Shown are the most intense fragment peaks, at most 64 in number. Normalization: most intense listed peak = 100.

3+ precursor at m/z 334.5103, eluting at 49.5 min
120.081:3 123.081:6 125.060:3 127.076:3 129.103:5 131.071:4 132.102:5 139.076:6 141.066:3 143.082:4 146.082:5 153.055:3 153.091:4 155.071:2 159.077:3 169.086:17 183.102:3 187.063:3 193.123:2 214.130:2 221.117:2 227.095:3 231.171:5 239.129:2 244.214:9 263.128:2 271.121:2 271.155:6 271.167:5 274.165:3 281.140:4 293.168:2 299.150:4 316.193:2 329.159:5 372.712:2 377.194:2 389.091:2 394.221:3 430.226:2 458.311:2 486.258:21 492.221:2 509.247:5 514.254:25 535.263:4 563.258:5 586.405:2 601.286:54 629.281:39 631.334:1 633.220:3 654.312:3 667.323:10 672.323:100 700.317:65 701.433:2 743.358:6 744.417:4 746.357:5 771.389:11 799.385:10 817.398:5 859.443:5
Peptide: AADGRYHVL [0.90]
PTMs: none
Monoisotopic mass: 1000.5090 Da
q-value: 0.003
Source protein: Semaphorin-3C (SEMA3C, Q99985)
Species: Homo sapiens
Observed mass: 1000.509 Da
Fragment assignments:
132.102 y1
231.171 y2
744.417 y6
372.712 y6++
859.443 y7
430.226 y7++
143.082 b2

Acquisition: Sample species: Homo sapiens. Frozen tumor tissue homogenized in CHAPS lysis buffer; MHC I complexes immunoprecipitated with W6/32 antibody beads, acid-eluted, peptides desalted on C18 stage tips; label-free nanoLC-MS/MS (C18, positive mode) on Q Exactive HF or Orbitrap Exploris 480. These are peptides measured without any protease digest.